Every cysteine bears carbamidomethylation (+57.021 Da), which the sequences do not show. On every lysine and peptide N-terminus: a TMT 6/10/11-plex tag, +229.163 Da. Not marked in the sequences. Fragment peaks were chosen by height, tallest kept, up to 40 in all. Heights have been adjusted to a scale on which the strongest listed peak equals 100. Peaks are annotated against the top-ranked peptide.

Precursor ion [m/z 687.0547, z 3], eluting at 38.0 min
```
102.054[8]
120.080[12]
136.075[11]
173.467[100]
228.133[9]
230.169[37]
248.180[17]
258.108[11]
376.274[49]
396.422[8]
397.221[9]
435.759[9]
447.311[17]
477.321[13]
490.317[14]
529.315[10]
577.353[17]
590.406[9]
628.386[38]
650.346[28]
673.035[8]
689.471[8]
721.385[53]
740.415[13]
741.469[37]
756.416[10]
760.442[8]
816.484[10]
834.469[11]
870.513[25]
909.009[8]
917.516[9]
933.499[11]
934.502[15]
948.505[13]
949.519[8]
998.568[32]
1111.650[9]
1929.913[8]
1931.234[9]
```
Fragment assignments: 376.27 (y1 +K), 490.32 (y2 +N), 650.35 (y3 +C), 721.39 (y4 +A), 834.47 (y5 +I), 948.51 (y6 +N), 529.32 (b3 +VEA), 628.39 (b4 +V), 741.47 (b5 +L), 870.51 (b6 +E), 998.57 (b7 +Q), 1111.65 (b8 +I), 228.13 (int(IN)), 258.11 (int(EQ)), 102.05 (E immonium), 230.17 (tag ion)
Interpretation: VEAVLEQINIACNK, probability 0.99
PTMs: only the fixed ones
Chemical formula: C84[13C]8H157N21[15N]2O27S
Error: -6.1 ppm
Backbone bonds with an ion: 11 of 13
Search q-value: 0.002
From protein: Serine hydroxymethyltransferase (CTHT_0016310, G0S282)
Precursor neutral mass: 2058.142 Da

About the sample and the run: The sample comes from Thermochaetoides thermophila. Sample details: strain: CGMCC 3.17990; material: mycelium; medium: CCM medium; time: 3 days growth; temperature: 30, 50 and 55 °C mixed in one TMT set; fraction: 14. enzyme=trypsin. Instrument: Q Exactive Plus (fragmentation by HCD).